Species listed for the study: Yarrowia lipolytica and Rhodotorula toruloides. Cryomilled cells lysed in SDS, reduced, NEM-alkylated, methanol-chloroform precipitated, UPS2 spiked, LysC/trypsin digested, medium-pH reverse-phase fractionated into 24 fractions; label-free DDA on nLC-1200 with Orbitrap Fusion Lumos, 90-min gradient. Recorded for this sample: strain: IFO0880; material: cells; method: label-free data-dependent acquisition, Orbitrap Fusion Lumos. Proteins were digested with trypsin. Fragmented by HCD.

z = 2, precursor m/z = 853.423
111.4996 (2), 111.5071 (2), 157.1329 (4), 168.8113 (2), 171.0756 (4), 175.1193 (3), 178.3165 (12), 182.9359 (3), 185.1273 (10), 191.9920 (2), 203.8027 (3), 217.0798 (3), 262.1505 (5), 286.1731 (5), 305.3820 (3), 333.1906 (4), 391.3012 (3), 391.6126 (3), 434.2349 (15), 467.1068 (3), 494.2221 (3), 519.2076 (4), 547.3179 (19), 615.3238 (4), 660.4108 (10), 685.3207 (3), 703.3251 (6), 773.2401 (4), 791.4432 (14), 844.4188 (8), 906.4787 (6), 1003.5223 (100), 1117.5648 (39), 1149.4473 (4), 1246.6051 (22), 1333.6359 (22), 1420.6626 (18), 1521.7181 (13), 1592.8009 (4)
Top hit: IATSSENPDMILTASR
How sure: 99%
Elemental formula: C70H120N20O27S
Share of listed intensity explained: 81%
Bonds covered: 13 of 15
Neutral mass: 1704.831 Da
Stretches of unproven order: I1-A2, M10-I11
Fragment matches: 1003.5223 y9, 1117.5648 y10, 1246.6051 y11, 1333.6359 y12, 547.3179 y5, 1420.6626 y13, 434.2349 y4, 791.4432 y7, 1521.7181 y14, 185.1273 b2, 844.4188 prec-H2O(2+), 703.3251 b7, 906.4787 y8, 286.1731 b3, 262.1505 y2, 157.1329 a2, 333.1906 y3, 685.3207 b7-H2O, 217.0798 int SE, 175.1193 y1